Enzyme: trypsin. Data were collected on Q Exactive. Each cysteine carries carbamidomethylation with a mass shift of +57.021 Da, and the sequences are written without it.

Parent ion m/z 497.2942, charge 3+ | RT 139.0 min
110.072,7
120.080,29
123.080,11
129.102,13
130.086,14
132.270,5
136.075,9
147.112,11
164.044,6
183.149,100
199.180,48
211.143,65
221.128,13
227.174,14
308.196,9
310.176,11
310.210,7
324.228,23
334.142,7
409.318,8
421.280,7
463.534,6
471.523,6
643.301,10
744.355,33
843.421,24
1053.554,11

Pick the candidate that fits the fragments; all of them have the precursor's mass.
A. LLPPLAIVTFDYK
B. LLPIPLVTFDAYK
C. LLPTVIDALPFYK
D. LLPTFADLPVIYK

Option B, LLPIPLVTFDAYK.

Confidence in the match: confident
Matched peaks:
- 183.149: int LP-CO
- 211.143: int LP
- 199.180: a2
- 744.355: y6
- 120.080: imm. F
- 843.421: y7
- 324.228: b3
- 130.086: y1-NH3
- 227.174: b2
- 129.102: y1-H2O
- 310.176: y2
- 1053.554: y9
- 147.112: y1
- 643.301: y5
- 136.075: imm. Y
- 308.196: int PIP
- 310.210: int PLV
- 421.280: int LPIP